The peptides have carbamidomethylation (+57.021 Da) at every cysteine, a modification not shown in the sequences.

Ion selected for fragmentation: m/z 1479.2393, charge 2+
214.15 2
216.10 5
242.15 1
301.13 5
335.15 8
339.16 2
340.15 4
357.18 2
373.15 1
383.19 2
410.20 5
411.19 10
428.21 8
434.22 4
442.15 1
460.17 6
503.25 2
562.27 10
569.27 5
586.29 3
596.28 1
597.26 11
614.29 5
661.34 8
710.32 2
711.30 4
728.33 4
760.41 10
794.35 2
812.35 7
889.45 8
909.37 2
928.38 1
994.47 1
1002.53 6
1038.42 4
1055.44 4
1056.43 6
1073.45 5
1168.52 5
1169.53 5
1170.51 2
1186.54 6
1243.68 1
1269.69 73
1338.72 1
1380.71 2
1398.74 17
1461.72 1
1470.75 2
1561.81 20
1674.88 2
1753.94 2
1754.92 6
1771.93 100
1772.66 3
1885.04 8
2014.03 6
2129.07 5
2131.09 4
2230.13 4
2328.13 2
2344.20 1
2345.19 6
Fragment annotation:
| m/z | ion |
|---|---|
| 335.15 | y2 |
| 434.22 | y3 |
| 562.27 | y4 |
| 661.34 | y5 |
| 760.41 | y6 |
| 889.45 | y7 |
| 1002.53 | y8 |
| 1269.69 | y11 |
| 1398.74 | y12 |
| 1561.81 | y13 |
| 1674.88 | y14 |
| 1771.93 | y15 |
| 1885.04 | y16 |
| 2014.03 | y17 |
| 2129.07 | y18 |
| 2230.13 | y19 |
| 2344.20 | y20 |
| 242.15 | b2 |
| 357.18 | b3 |
| 428.21 | b4 |
| 614.29 | b5 |
| 728.33 | b6 |
| 1073.45 | b9 |
| 1186.54 | b10 |
| 1380.71 | y12-H2O |
| 1753.94 | y15-H2O |
| 1754.92 | y15-NH3 |
| 339.16 | b3-H2O |
| 340.15 | b3-NH3 |
| 410.20 | b4-H2O |
| 411.19 | b4-NH3 |
| 596.28 | b5-H2O |
| 597.26 | b5-NH3 |
| 710.32 | b6-H2O |
| 711.30 | b6-NH3 |
| 812.35 | b7-NH3 |
| 1055.44 | b9-H2O |
| 1056.43 | b9-NH3 |
| 1168.52 | b10-H2O |
| 214.15 | a2 |
| 586.29 | a5 |
| 216.10 | internal-NT |
| 301.13 | internal-WN |
| 460.17 | internal-NTDE |
| 503.25 | internal-PIYE |
| 1169.53 | b10-H2O 13C |
Candidate sequences:
1) QIDAWNTDELPIYEPGLLEVVQVCR	high, 99%
PTMs: only the fixed ones | Molecular formula: C132H205N33O42S | Error: -0.0 ppm | Share of listed intensity explained: 91% | Taxon: Phaeodactylum tricornutum | Residues the ladder does not order: Q1-I2, P15-L17, C24-R25

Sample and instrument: Sample from Phaeodactylum tricornutum. Sample details: material: cells. Proteins were digested with trypsin. The mass spectrometer used for acquisition was Q Exactive Plus.